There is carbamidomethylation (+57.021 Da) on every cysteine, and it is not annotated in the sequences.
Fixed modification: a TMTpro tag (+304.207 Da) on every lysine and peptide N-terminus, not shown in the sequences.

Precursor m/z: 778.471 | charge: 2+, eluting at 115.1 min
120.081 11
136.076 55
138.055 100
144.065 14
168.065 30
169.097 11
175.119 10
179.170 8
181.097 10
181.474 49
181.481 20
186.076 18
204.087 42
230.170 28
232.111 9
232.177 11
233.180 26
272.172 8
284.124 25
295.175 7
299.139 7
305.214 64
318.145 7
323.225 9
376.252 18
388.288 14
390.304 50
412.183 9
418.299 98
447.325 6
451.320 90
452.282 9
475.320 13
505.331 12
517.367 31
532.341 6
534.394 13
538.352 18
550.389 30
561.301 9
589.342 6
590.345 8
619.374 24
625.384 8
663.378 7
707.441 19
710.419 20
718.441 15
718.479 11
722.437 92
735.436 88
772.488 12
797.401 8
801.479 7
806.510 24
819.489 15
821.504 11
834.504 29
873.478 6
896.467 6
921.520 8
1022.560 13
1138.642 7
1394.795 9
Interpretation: LVW(diox)VPSSK (confidence 0.90)
Mods: dioxidation on W3 | Monoisotopic mass: 1554.9267 Da | Share of listed intensity explained: 43% | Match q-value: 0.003 | Source protein: Myosin-9 (Myh9, Q8VDD5) | Residues: 31-38 | Observed mass: 1554.927 Da | Order not shown by the fragments: none
Peak assignments:
418.299  b1
722.437  y4
451.320  y1
735.436  b3
305.214  tag ion
390.304  a1
517.367  b2
834.504  b4
806.510  a4
707.441  a3
538.352  y2
821.504  y5
625.384  y3
1138.642  y7

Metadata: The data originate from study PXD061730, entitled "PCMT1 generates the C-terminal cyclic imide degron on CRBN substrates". The study's record names Homo sapiens and Mus musculus. Conditions of this sample: run type: fraction series; material: hippocampus; tmt channels: wild type and Crbn knockout mice (4 each); fraction: 14. Peptides were produced with trypsin as the protease. Run on Orbitrap Eclipse, fragmented with HCD.